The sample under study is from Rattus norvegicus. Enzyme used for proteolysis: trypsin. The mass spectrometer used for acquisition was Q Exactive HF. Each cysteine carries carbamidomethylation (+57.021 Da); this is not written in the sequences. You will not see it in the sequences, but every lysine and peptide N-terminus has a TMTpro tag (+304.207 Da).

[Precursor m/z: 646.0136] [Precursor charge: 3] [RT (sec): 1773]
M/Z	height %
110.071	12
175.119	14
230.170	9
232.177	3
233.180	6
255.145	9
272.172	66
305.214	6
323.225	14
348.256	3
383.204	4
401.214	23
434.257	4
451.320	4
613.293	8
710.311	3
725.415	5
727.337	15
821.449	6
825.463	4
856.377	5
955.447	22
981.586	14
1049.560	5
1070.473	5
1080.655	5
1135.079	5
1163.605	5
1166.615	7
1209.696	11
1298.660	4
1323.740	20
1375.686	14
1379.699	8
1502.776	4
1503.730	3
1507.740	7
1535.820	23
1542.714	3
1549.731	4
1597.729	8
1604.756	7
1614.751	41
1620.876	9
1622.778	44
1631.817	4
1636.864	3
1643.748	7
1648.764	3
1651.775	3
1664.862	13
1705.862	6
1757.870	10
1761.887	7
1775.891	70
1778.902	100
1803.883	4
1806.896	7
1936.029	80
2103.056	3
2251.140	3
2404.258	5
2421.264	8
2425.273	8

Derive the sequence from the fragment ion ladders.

Precursor: m/z 646.0136; charge: 3+; neutral mass: 1935.019 Da.

y-ion ladder, read starting at the C-terminus, from H2O plus a proton (19.018):
y1 175.119: +156.101 = R
y2 272.172: +97.053 = P
y3 401.214: +129.042 = E
y5 613.293: +212.079 = a gap that fits D + P (order open)
y6 727.337: +114.044 = N
y7 856.377: +129.040 = E
y8 955.447: +99.070 = V
y9 1070.473: +115.026 = D
y10 1502.776: +432.303 = K(+304.21)
Beyond the last y ion, up to the whole peptide (MH+): 433.25 = E with the terminal +304.21

b ladder from the N-terminus, baseline proton = 1.007:
b1 434.257: +433.250 = E with the terminal +304.21
b3 981.586: +547.329 = a gap that fits D + K(+304.21) (order open)
b4 1080.655: +99.069 = V
b5 1209.696: +129.041 = E
b6 1323.740: +114.044 = N
b8 1535.820: +212.080 = a gap that fits D + P (order open)
b9 1664.862: +129.042 = E
Remainder from the last b ion to MH+ minus water: 253.15 = a gap that fits P + R (order open)

Putting the steps together: EKDVEN{212.080}EPR. This is not a full sequence.

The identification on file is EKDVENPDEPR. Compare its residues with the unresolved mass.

212.080 Da is PD, whose residues add up to 212.080.
Whole peptide: calculated 1935.019 Da, measured 1935.019.

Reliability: 99%
Identified fragments: 175.119 is y1, 255.145 is y2-NH3, 272.172 is y2, 305.214 is tag ion, 383.204 is y3-H2O, 401.214 is y3, 434.257 is b1, 613.293 is y5, 710.311 is y6-NH3, 727.337 is y6, 856.377 is y7, 955.447 is y8, 981.586 is b3, 1070.473 is y9, 1080.655 is b4, 1209.696 is b5, 1323.740 is b6, 1502.776 is y10, 1535.820 is b8, 1636.864 is a9, 1664.862 is b9, 1936.029 is parent